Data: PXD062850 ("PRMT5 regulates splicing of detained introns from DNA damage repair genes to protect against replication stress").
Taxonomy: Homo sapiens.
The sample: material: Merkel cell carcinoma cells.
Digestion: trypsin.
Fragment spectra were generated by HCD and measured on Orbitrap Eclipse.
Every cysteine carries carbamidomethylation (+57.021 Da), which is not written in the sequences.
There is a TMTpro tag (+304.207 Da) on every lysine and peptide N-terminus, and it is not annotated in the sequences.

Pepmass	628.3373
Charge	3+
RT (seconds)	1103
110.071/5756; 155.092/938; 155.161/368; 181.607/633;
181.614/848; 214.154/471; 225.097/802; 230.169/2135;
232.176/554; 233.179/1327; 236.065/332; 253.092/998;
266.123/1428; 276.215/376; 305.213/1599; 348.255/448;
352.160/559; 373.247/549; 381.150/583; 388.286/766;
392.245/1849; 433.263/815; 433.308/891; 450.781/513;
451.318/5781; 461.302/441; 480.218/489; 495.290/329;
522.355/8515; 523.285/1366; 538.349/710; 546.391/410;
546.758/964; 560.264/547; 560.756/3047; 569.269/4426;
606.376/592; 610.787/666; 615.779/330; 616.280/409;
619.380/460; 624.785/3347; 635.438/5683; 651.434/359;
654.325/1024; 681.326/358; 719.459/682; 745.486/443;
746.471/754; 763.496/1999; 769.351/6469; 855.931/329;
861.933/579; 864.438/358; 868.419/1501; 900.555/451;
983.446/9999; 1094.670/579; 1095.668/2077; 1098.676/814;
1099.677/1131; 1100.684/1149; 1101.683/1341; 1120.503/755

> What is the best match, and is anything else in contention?
SMMDVDHQIAK
Posterior probability: 99%

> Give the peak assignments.
y1+ 451.318 | y2+ 522.355 | y3+ 635.438 | y4+ 763.496 | y5+ 900.555 | y5++ 450.781 | b1+ 392.245 | b2+ 523.285 | b3+ 654.325 | b4+ 769.351 | b5+ 868.419 | b6+ 983.446 | b7+ 1120.503 | b7++ 560.756 | b8++ 624.785 | b9++ 681.326 | y1-H2O+ 433.308 | y4-H2O+ 745.486 | y4-NH3+ 746.471 | b8-H2O++ 615.779 | a2+ 495.290 | internal DH-CO 225.097 | internal DH 253.092 | internal HQ 266.123 | internal VDH 352.160 | internal DHQ 381.150 | internal VDHQ 480.218 | immonium H 110.071 | cleaved tag 305.213 | b8-H2O++ isotope 616.280

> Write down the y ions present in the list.
y1, y2, y3, y4 and y5.